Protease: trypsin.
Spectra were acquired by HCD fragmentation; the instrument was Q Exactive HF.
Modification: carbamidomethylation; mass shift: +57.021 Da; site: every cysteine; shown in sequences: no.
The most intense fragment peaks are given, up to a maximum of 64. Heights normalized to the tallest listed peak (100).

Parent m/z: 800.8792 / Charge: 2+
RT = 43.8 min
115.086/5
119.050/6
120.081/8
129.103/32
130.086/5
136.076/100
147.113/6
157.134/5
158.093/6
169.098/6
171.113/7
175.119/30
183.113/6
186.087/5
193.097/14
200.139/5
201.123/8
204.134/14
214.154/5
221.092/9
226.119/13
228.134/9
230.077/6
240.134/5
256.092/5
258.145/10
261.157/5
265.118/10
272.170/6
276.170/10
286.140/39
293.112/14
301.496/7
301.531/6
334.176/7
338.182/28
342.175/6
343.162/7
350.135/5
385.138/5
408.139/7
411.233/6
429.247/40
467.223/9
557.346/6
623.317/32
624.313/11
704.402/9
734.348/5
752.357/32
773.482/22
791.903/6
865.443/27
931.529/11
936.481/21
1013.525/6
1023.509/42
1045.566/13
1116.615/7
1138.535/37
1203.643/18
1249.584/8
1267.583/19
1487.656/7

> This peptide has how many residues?
14 residues.

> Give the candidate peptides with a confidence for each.
LGYEDSALEGVEYR, 0.99

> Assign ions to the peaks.
imm(Y) = 136.076, y1-NH3 = 158.093, b2 = 171.113, y1 = 175.119, int GY-CO = 193.097, int GY = 221.092, int YE-CO = 265.118, int YE = 293.112, b3 = 334.176, y2 = 338.182, int GYE = 350.135, int YED = 408.139, y3 = 467.223, y5 = 623.317, y6-H2O = 734.348, y6 = 752.357, y7 = 865.443, y8 = 936.481, y9 = 1023.509, y10 = 1138.535, y11-H2O = 1249.584, y11 = 1267.583, y13 = 1487.656
Probably co-isolated: GDLLSANGGIFKPQGK, charge 2, m/z 801.44; its peaks: y1 = 147.113, y2 = 204.134, b3 = 286.140, y4 = 429.247, y11 = 1116.615, y12 = 1203.643